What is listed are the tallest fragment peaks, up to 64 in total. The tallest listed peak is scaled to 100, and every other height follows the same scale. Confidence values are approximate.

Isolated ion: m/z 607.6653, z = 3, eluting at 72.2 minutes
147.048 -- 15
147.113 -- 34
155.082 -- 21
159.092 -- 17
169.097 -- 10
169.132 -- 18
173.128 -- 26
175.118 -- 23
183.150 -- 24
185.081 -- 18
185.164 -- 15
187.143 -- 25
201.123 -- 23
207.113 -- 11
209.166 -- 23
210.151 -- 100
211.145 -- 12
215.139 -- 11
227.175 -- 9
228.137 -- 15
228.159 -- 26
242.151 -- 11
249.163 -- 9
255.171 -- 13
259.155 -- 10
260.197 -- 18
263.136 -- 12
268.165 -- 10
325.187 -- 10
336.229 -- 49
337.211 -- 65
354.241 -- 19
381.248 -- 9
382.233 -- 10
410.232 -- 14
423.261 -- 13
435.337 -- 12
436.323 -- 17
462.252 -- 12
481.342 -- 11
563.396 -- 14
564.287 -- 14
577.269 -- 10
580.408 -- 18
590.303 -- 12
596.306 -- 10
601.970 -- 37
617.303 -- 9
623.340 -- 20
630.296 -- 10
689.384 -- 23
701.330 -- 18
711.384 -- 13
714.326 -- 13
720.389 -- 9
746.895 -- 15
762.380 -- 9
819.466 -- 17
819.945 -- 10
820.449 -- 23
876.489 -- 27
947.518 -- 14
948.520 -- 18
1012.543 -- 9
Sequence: VQAFDSLLAGPVAEYLK
Conf.: 99%
Elemental formula: C85H133N19O25
Monoisotopic mass: 1819.9720 Da
Error: +1.1 ppm
Explained intensity: 15%
Bonds covered: 8 of 16
Protein match: Adenylyl cyclase-associated protein 1 (CAP1, Q01518)
Location: 44-60
Precursor neutral mass: 1819.974 Da
Peptide ends: one end was not made by the enzyme
Order not shown by the fragments: V1-Q2, A3-L8, P11-V12, A13-E14
Fragment annotation:
147.048 -- 15 ?
147.113 -- 34 y1
155.082 -- 21 ?
159.092 -- 17 ?
169.097 -- 10 ?
169.132 -- 18 ?
173.128 -- 26 ?
175.118 -- 23 ?
183.150 -- 24 ?
185.081 -- 18 ?
185.164 -- 15 ?
187.143 -- 25 ?
201.123 -- 23 ?
207.113 -- 11 ?
209.166 -- 23 ?
210.151 -- 100 ?
211.145 -- 12 ?
215.139 -- 11 ?
227.175 -- 9 ?
228.137 -- 15 b2
228.159 -- 26 ?
242.151 -- 11 ?
249.163 -- 9 ?
255.171 -- 13 ?
259.155 -- 10 ?
260.197 -- 18 y2
263.136 -- 12 ?
268.165 -- 10 ?
325.187 -- 10 ?
336.229 -- 49 ?
337.211 -- 65 ?
354.241 -- 19 ?
381.248 -- 9 ?
382.233 -- 10 ?
410.232 -- 14 y7++
423.261 -- 13 y3
435.337 -- 12 ?
436.323 -- 17 ?
462.252 -- 12 ?
481.342 -- 11 ?
563.396 -- 14 ?
564.287 -- 14 ?
577.269 -- 10 ?
580.408 -- 18 ?
590.303 -- 12 ?
596.306 -- 10 ?
601.970 -- 37 ?
617.303 -- 9 ?
623.340 -- 20 y5
630.296 -- 10 b6-H2O
689.384 -- 23 ?
701.330 -- 18 ?
711.384 -- 13 ?
714.326 -- 13 ?
720.389 -- 9 ?
746.895 -- 15 ?
762.380 -- 9 ?
819.466 -- 17 y7
819.945 -- 10 ?
820.449 -- 23 ?
876.489 -- 27 y8
947.518 -- 14 y9
948.520 -- 18 ?
1012.543 -- 9 ?

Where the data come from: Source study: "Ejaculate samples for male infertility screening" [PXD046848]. The sample comes from Homo sapiens. Experimental condition: material: whole ejaculate; clinical group: healthy normozoospermic fertile. Protease: trypsin. Instrument | Q Exactive HF.